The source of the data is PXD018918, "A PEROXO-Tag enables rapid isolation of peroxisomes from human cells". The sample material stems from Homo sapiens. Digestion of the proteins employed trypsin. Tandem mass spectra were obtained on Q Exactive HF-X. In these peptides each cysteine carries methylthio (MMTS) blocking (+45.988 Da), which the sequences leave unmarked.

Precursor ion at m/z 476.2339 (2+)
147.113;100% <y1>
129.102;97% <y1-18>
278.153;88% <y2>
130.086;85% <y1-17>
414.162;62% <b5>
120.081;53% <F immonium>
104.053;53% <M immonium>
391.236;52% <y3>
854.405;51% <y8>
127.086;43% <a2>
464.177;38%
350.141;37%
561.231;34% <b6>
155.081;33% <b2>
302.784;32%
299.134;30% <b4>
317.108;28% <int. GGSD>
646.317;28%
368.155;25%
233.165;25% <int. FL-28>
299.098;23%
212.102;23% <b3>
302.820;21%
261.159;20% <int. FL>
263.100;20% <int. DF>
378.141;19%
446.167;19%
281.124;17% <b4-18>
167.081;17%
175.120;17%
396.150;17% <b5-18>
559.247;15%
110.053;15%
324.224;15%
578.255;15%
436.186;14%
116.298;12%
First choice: PGGSDFLMK
Confidence: near certain
Elemental formula: C42H66N10O13S; Matched intensity: 72%; Cleavages seen: 8 of 8; Measured neutral mass: 950.453 Da